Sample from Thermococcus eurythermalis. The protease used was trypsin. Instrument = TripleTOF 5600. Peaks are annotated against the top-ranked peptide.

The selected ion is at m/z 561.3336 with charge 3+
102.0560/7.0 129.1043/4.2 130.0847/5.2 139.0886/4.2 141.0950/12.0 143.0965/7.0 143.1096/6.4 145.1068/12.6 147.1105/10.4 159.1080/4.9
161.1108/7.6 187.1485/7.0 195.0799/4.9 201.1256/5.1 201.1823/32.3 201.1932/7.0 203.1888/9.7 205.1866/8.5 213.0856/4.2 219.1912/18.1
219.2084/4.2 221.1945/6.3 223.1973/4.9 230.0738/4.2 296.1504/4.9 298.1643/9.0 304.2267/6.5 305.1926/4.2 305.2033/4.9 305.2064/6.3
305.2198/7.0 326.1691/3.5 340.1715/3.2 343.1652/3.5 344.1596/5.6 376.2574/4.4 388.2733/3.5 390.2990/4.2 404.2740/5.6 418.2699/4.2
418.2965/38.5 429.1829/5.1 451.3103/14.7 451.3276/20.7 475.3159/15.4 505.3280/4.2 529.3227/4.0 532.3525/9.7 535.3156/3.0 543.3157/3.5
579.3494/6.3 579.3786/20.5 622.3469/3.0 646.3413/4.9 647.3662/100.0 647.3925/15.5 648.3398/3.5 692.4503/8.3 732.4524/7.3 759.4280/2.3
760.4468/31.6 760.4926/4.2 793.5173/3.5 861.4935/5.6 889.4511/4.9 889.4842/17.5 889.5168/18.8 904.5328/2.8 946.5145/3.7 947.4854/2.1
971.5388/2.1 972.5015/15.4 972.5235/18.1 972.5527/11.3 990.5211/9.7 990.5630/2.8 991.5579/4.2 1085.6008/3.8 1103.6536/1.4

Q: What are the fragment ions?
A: 451.3103: y1; 579.3786: y2; 692.4503: y3; 793.5173: y4; 418.2965: b1; 475.3159: b2; 532.3525: b3; 647.3662: b4; 760.4468: b5; 889.4842: b6; 990.5211: b7; 1103.6536: b8; 904.5328: y5-H2O; 972.5235: b7-H2O; 1085.6008: b8-H2O; 390.2990: a1; 732.4524: a5; 861.4935: a6; 230.0738: int(GGD); 343.1652: int(GGDL); 102.0560: imm E; 305.2064: tag ion

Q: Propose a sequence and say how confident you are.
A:
1. (itraq8)-LGGDLETIQK(itraq8): 0.99

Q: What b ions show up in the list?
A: b1, b2, b3, b4, b5, b6, b7 and b8.

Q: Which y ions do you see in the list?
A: y1, y2, y3 and y4.

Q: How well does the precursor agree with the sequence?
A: m/z calculated: 561.3363. Resulting error: -4.9 ppm.